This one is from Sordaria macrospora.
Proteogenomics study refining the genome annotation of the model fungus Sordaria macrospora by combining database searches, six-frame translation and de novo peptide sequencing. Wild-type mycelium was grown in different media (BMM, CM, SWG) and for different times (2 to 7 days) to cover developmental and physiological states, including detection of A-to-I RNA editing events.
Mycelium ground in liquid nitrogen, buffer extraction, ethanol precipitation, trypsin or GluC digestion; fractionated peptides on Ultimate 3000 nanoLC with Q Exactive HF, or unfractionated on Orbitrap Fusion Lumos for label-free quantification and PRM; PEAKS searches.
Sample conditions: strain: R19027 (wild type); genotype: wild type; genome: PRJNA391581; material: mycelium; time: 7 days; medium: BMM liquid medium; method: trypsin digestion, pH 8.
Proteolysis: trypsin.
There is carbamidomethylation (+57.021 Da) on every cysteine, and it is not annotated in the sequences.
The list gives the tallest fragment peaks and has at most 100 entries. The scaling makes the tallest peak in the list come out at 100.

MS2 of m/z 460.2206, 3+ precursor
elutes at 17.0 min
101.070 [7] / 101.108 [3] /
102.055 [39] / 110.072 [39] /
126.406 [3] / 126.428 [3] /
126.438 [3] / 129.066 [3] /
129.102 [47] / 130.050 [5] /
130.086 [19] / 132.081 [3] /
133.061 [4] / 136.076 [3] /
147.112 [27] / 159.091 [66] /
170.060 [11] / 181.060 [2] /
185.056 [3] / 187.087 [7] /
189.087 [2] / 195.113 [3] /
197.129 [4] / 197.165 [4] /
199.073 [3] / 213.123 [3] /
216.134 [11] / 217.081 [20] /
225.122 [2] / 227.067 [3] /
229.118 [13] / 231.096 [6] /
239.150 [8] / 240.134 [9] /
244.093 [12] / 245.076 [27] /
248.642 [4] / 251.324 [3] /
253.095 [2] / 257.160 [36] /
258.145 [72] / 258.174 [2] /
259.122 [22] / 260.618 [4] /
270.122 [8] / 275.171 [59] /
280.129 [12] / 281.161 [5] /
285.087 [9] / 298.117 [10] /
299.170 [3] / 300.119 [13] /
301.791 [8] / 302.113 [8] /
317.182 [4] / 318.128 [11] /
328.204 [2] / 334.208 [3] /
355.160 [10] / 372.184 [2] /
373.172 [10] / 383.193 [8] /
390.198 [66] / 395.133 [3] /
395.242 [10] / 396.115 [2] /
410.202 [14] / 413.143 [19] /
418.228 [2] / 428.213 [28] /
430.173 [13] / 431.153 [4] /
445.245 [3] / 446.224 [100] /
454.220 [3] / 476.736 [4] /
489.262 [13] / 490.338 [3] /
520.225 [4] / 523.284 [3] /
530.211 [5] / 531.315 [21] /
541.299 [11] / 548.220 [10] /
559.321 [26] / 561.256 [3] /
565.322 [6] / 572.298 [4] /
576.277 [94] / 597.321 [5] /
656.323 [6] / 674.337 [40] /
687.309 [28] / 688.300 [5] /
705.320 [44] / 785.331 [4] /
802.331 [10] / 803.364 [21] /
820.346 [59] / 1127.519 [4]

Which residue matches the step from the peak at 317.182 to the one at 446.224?
The residue mass of glutamate (E) is 129.043, which matches the gap of 129.042.

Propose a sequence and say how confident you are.
KSTEIDEWDQK (very strong, 99%)

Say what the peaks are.
101.070 (Q immonium) | 101.108 (a1) | 102.055 (E immonium) | 129.102 (y1-H2O) | 130.086 (y1-NH3) | 147.112 (y1) | 187.087 (y3-NH3²⁺) | 189.087 (internal ST) | 216.134 (b2) | 217.081 (internal DE-CO) | 227.067 (internal DE-H2O) | 229.118 (internal ID) | 231.096 (internal TE) | 244.093 (internal DQ) | 245.076 (internal DE) | 257.160 (y2-H2O) | 258.145 (y2-NH3) | 275.171 (y2) | 280.129 (y4-NH3²⁺) | 299.170 (b3-H2O) | 300.119 (internal STE-H2O) | 302.113 (internal WD) | 317.182 (b3) | 318.128 (internal STE) | 372.184 (y3-H2O) | 373.172 (y3-NH3) | 390.198 (y3) | 413.143 (internal DEW-H2O) | 418.228 (a4) | 428.213 (b4-H2O) | 430.173 (internal WDQ) | 431.153 (internal DEW) | 446.224 (b4) | 454.220 (precursor-H2O³⁺) | 541.299 (b5-H2O) | 576.277 (y4) | 656.323 (b6-H2O) | 674.337 (b6) | 687.309 (y5-H2O) | 688.300 (y5-NH3) | 705.320 (y5) | 802.331 (y6-H2O) | 820.346 (y6)